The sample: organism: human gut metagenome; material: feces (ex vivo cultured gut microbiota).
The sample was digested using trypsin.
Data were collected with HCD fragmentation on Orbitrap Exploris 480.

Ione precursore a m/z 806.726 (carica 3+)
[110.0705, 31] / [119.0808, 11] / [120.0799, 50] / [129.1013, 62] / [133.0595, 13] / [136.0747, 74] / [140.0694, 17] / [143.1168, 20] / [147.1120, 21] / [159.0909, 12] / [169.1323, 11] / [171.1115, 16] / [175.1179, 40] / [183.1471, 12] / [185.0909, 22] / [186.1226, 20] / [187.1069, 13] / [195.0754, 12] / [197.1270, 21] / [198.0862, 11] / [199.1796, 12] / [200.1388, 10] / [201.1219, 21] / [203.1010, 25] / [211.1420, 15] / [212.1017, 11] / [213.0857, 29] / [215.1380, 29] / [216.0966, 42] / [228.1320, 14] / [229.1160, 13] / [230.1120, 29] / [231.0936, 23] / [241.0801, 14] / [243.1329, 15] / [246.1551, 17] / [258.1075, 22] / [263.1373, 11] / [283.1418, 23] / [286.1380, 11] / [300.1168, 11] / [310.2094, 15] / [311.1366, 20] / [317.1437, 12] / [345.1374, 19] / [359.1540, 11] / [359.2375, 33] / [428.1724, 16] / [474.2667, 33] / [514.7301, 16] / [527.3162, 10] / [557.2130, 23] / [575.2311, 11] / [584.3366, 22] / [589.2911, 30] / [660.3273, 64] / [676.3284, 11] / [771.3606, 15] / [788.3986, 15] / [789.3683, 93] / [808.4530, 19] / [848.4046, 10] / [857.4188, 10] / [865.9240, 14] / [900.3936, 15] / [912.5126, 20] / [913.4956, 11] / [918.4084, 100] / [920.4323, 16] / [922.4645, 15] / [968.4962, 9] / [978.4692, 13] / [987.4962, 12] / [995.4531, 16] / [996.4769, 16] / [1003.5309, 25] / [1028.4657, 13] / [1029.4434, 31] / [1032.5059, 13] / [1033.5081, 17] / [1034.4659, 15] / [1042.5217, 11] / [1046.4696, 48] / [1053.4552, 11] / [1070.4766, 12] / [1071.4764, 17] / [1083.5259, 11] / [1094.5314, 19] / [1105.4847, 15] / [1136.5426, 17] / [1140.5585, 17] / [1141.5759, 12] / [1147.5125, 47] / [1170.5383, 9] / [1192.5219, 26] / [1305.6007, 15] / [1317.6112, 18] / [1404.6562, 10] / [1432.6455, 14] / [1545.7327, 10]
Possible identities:
  ETSQELGKLDGLTQEEADDIAR (prob. 99%)
PTMs: none
Formula: C99H164N28O42
Cleavages seen: 16 of 21
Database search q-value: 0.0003
Neutral mass: 2417.156 Da
Assigned peaks: 143.1168 int(LG-CO), 171.1115 int(LG), 175.1179 y1+, 186.1226 int(GK), 197.1270 int(LT-H2O), 198.0862 int(SQ-H2O), 201.1219 int(LD-CO), 203.1010 a2+, 212.1017 int(TQ-H2O), 213.0857 b2-H2O+, 215.1380 int(LT), 216.0966 int(SQ), 229.1160 int(LD), 230.1120 int(TQ), 231.0936 b2+, 243.1329 int(EL), 246.1551 y2+, 258.1075 int(QE), 286.1380 int(LDG), 300.1168 b3-H2O+, 317.1437 int(TSQ), 345.1374 int(SQE), 359.1540 int(TQE), 359.2375 y3+, 428.1724 b4-H2O+, 474.2667 y4+, 514.7301 y9-H2O++, 557.2130 b5-H2O+, 575.2311 b5+, 589.2911 y5+, 660.3273 y6+, 771.3606 y7-H2O+, 789.3683 y7+, 857.4188 y16-NH3++, 865.9240 y16++, 900.3936 y8-H2O+, 918.4084 y8+, 922.4645 y17++, 968.4962 b9-H2O+, 978.4692 y18-NH3++, 1028.4657 y9-H2O+, 1029.4434 y9-NH3+, 1046.4696 y9+, 1083.5259 b10-H2O+, 1094.5314 y20++, 1136.5426 y21-NH3++, 1140.5585 b11-H2O+, 1147.5125 y10+, 1317.6112 y12+, 1432.6455 y13+, 1545.7327 y14+